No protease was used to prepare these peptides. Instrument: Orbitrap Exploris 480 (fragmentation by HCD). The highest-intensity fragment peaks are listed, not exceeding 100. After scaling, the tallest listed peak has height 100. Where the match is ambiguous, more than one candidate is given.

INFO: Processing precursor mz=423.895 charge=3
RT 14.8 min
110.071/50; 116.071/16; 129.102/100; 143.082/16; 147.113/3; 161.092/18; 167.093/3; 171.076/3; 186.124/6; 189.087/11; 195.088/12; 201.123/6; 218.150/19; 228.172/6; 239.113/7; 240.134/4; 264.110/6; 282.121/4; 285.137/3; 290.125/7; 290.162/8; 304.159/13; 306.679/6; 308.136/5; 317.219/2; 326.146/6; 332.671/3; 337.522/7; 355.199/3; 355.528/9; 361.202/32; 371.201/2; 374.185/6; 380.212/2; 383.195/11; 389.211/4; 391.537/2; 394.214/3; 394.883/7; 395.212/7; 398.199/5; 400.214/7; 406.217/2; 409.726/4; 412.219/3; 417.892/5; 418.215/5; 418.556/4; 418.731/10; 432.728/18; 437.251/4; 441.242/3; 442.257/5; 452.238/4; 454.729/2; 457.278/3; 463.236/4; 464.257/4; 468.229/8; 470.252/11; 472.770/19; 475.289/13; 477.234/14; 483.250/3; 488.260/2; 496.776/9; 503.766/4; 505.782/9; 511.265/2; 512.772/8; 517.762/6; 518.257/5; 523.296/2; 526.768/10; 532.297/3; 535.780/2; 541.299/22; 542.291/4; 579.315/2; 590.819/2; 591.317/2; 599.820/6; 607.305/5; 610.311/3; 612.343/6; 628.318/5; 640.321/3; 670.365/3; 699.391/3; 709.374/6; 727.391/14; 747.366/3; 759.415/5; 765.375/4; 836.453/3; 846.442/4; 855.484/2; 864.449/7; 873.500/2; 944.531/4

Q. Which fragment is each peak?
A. imm. H at 110.071, y10^3+ at 361.202, y10^2+ at 541.299, y2 at 218.150, y9^2+ at 472.770, a2 at 161.092, b9^2+ at 477.234, y5 at 475.289, b2 at 189.087, internal HGKF at 470.252, b10^2+ at 526.768, b9-18^2+ at 468.229, y11^3+ at 394.883, b3 at 326.146, y6 at 612.343, y2-17 at 201.123, b10-18^2+ at 517.762, y6^2+ at 306.679, b3-18 at 308.136, p-18^3+ at 417.892, p-17^3+ at 418.215, y7 at 759.415, b7^2+ at 398.199, b10-17^2+ at 518.257, y9 at 944.531, y9-17^2+ at 464.257, y10-18^2+ at 532.297, b6-18 at 640.321, b2-18 at 171.076, y5-18 at 457.278, y3 at 317.219, b11^2+ isotope at 591.317, b5 at 511.265, y7^2+ at 380.212, b11^2+ at 590.819

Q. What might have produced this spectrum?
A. STHGKFHGTVKA (0.99)